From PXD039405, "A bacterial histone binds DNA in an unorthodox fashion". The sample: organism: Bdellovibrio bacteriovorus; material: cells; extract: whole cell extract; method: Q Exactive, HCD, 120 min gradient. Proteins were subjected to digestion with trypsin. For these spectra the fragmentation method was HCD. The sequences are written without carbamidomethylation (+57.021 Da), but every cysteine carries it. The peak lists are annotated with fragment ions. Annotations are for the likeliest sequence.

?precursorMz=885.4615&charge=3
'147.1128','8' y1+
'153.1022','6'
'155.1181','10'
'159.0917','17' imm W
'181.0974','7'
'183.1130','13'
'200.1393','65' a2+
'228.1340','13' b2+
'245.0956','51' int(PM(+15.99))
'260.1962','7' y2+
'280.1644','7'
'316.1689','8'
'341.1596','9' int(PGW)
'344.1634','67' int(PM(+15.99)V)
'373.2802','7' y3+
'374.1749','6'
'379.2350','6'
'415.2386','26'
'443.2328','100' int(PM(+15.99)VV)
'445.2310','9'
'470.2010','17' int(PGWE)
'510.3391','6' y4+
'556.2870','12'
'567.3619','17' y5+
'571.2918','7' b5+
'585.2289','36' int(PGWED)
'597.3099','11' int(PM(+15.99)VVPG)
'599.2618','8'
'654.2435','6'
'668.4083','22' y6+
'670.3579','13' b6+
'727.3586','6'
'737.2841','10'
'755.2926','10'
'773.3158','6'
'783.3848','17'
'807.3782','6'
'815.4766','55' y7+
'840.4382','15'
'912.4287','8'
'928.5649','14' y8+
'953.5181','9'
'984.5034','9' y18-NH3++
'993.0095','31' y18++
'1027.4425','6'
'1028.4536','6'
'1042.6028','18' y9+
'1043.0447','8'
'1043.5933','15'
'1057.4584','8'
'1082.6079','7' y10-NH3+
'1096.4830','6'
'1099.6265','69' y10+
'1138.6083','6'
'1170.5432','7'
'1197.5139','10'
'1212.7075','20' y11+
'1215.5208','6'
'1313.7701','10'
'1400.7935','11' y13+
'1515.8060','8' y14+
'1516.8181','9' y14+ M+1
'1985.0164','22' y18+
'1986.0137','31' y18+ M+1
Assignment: NLPM(+15.99)VVPGWEDSTLGNIFTGHIIK
Estimated probability: 0.99
Other candidates: none found
Calculated mass: 2653.3574 Da | Cleavages seen: 16 of 23 | Protein's organism: Bdellovibrio bacteriovorus